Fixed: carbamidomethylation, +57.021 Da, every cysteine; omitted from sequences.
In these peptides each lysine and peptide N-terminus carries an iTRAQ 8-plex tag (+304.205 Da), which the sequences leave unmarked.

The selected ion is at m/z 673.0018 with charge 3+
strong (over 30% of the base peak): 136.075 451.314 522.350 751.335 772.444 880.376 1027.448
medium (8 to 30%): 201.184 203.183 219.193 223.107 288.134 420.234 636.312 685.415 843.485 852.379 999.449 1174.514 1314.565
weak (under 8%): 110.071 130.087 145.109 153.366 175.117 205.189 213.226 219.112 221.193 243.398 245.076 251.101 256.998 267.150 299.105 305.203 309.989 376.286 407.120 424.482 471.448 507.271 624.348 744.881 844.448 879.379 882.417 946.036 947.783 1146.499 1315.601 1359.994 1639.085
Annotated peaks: 451.314 y1; 522.350 y2; 685.415 y3; 772.444 y4; 843.485 y5; 420.234 b1; 507.271 b2; 636.312 b3; 751.335 b4; 880.376 b5; 1027.448 b6; 1174.514 b7; 1314.565 b9-18; 852.379 a5; 999.449 a6; 219.112 internal FA; 223.107 internal SY-28; 245.076 internal Q[Deamidated]D; 251.101 internal SY; 136.075 immonium Y
Rank 1: DSQ[Deamidated]DEFFASYAK, confident, 99%
Mods: deamidation on Q3
Formula: C77[13C]14H133N19[15N]2O30
Share of listed intensity explained: 76%
Bonds covered: 11 of 11
From protein: Plant heme peroxidase family profile domain-containing protein (PHATRDRAFT_47395, B7G386)
Residues: 304-315
Precursor neutral mass: 2015.984 Da

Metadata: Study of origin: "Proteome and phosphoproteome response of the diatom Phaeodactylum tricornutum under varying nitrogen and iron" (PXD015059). The sample was obtained from Phaeodactylum tricornutum. Enzyme: trypsin. The mass spectrometer was LTQ Orbitrap Velos.